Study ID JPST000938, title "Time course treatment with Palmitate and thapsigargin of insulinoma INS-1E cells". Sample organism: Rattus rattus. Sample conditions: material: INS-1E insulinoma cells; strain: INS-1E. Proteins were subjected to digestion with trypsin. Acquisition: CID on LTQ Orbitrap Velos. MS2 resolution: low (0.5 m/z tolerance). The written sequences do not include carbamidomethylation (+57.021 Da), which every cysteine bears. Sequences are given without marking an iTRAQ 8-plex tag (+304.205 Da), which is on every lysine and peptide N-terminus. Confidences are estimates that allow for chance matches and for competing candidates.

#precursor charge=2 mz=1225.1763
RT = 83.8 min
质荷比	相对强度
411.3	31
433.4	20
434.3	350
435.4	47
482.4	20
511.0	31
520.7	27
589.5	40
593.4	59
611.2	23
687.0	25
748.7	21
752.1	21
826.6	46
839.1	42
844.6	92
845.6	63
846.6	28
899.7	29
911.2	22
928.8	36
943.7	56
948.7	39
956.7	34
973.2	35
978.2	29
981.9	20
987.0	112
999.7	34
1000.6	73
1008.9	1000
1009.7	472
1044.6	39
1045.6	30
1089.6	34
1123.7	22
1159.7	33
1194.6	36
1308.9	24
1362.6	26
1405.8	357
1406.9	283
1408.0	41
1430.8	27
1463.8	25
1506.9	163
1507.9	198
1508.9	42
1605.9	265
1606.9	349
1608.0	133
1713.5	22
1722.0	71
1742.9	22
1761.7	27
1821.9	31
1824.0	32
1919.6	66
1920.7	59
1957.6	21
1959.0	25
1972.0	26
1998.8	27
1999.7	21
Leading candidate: EPPTDVTPTFLTTGVLSTLR
Probability: 0.90
Runners-up: nothing close
PTMs: only the fixed ones; Intensity explained: 52%; Cleavages seen: 7 of 19; From protein: GMP synthase [glutamine-hydrolyzing] (Gmps, Q4V7C6); Position in protein: 570-589
Annotated peaks: 434.3 is b1, 435.4 is b1 iso1, 589.5 is y5, 826.6 is b5-H2O, 844.6 is b5, 845.6 is b5 iso1, 943.7 is b6, 1008.9 is y19²⁺, 1044.6 is b7, 1045.6 is b7 iso1, 1123.7 is b8-H2O, 1308.9 is y12, 1405.8 is y13, 1406.9 is y13 iso1, 1506.9 is y14, 1605.9 is y15, 1821.9 is y17